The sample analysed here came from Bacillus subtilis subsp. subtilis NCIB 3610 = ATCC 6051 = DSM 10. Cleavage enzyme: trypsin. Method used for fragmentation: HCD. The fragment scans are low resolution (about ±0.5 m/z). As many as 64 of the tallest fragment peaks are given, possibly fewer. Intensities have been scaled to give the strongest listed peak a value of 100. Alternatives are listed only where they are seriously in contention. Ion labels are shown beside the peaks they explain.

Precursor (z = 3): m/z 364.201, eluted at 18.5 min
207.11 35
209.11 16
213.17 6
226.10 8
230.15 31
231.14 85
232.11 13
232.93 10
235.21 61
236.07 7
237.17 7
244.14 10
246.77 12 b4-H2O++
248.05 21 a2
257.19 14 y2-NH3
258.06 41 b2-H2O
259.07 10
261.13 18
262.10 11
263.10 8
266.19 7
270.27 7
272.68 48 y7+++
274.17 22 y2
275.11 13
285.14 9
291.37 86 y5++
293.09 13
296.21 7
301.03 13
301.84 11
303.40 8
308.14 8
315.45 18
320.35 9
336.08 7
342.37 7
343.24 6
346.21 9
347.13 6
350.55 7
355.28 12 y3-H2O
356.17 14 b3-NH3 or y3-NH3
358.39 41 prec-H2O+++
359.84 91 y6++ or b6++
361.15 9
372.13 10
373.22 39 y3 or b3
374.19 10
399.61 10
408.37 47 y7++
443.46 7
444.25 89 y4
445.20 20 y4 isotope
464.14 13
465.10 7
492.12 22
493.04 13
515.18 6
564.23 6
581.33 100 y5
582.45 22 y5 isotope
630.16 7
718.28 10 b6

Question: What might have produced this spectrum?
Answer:
  QFPHHAVVR	99%

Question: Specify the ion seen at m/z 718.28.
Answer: Ion: b6. m/z: 718.28. Corresponds to the first 6 residues (QFPHHA), charge 1+.

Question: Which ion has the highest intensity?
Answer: m/z 581.33 is identified as y5, representing the last 5 residues (HAVVR), charge 1+.